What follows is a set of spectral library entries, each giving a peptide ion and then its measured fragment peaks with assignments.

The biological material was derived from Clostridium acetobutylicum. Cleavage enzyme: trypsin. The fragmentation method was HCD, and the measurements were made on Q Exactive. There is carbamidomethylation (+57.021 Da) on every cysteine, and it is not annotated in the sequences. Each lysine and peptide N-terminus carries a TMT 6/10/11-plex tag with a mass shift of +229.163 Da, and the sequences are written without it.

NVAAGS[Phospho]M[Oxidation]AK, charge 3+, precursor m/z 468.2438
110.071/9
136.061/36
136.074/9
137.046/13
149.070/15
150.078/23
153.065/8
175.118/15
176.158/10
182.091/9
189.101/10
200.036/8
230.168/65 (cleaved tag)
248.179/9
257.661/9
300.187/29
328.697/36
344.210/21 (b1)
360.696/39 (y5-H3PO4 2+)
376.273/100 (y1)
383.721/55
404.246/7
414.248/57
414.580/76
415.283/7 (a2)
435.581/18 (p-H3PO4 3+)
443.278/61 (b2)
447.309/88 (y2)
457.294/9
513.320/15
514.315/82 (b3)
527.742/8
547.332/11
585.351/42 (b4)
642.373/21 (b5)
656.389/12
659.399/16
711.392/8 (b6-H3PO4)
720.384/8 (y5-H3PO4)
727.427/12
Conf.: 99%

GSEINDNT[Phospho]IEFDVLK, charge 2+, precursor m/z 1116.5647
118.614/2
118.619/5
118.674/4
118.730/2
230.168/19 (cleaved tag)
287.189/4 (b1)
374.220/4 (b2)
376.272/26 (y1)
475.267/4 (a3)
489.355/13 (y2)
503.262/16 (b3)
588.353/3 (a4)
588.423/23 (y3)
616.344/12 (b4)
703.448/6 (y4)
730.386/16 (b5)
748.397/6
827.401/2 (b6-H2O)
828.389/2 (b6-NH3)
845.412/44 (b6)
850.515/9 (y5)
959.454/6 (b7)
979.557/9 (y6)
1042.491/10 (b8-H3PO4)
1053.568/4
1058.560/12
1067.565/100 (p-H3PO4 2+)
1076.571/27
1092.640/10 (y7)
1107.548/6 (p-H2O 2+)
1108.047/9 (p-NH3 2+)
1155.574/5 (b9-H3PO4)
1175.678/4 (y8-H3PO4)
1289.719/15 (y9-H3PO4)
1307.729/4
1387.697/4 (y9)
1404.744/3 (y10-H3PO4)
1518.784/2 (y11-H3PO4)
1546.707/4 (b12-H3PO4)
1977.005/2
Conf.: 99%